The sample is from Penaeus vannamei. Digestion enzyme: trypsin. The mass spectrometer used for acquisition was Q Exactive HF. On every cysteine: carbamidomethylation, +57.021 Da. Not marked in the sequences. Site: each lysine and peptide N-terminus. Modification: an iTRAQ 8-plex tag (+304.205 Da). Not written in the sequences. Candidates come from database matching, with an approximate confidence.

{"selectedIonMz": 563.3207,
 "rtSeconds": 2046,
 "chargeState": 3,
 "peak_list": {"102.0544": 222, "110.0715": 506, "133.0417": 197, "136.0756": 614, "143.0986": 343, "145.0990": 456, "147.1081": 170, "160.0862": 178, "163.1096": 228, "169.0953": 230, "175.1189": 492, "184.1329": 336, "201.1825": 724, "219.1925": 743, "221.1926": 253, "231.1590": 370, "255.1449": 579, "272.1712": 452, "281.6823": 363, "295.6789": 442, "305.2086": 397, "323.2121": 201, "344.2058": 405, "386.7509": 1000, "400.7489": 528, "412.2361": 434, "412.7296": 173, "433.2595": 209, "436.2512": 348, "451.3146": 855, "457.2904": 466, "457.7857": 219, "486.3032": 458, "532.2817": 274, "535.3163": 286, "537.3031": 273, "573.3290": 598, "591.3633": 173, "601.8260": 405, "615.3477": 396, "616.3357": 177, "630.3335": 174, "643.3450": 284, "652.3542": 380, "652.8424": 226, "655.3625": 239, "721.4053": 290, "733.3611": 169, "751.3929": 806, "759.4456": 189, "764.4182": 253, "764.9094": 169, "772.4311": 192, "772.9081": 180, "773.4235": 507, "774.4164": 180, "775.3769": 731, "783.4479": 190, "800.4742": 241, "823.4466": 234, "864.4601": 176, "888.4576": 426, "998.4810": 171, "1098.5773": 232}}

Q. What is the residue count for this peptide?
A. 11 residues.

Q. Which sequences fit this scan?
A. {"REPILCETIPR": 0.99}

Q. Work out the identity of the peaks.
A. [(102.0544, "imm E"), (133.0417, "imm C(cam)"), (175.1189, "y1"), (231.1590, "b1(2+)"), (255.1449, "y2-17"), (272.1712, "y2"), (295.6789, "b2(2+)"), (344.2058, "b3(2+)"), (400.7489, "b4(2+)"), (457.2904, "b5(2+)"), (486.3032, "y4"), (537.3031, "b6(2+)"), (573.3290, "b2-17"), (601.8260, "b7(2+)"), (615.3477, "y5"), (643.3450, "b8-18(2+)"), (652.3542, "b8(2+)"), (775.3769, "y6"), (888.4576, "y7"), (1098.5773, "y9")]